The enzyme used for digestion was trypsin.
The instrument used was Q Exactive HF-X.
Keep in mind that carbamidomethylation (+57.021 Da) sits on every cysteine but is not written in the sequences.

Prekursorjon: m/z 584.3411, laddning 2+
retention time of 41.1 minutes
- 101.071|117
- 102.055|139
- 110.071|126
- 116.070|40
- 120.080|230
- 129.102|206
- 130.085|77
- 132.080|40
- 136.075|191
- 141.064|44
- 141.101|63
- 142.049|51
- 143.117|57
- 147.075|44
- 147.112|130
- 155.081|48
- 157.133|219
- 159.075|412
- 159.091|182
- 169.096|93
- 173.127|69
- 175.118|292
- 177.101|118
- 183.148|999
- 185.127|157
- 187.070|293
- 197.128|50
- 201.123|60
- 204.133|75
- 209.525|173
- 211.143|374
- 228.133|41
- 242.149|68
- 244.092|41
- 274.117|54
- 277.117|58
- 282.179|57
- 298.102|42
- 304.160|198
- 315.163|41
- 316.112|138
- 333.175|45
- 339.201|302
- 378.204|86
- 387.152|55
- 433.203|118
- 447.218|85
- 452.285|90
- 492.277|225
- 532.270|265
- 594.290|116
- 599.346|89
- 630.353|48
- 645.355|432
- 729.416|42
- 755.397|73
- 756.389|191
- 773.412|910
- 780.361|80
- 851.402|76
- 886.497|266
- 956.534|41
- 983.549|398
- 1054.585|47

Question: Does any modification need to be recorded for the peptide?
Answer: Negative.

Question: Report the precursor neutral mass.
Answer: 1166.668 Da, calculated as (m/z − 1.00728) × 2.

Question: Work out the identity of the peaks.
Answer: 175.12 = y1 +R, 304.16 = y2 +E, 433.20 = y3 +E, 532.27 = y4 +V, 645.36 = y5 +I, 773.41 = y6 +Q, 886.50 = y7 +I, 983.55 = y8 +P, 492.28 = y8(2+), 1054.59 = y9 +A, 185.13 = b2 +IA, 282.18 = b3 +P, 755.40 = y6-H2O, 756.39 = y6-NH3, 378.20 = y6-H2O(2+), 157.13 = a2, 339.20 = int. PIQ, 452.29 = int. PIQI, 101.07 = immonium Q, 102.06 = immonium E

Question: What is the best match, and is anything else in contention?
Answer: IAPIQIVEER, probability 0.99

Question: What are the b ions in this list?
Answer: b2 and b3.

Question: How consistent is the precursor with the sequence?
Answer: The calculated m/z equals 584.3402; accordingly, the error equals +1.5 ppm.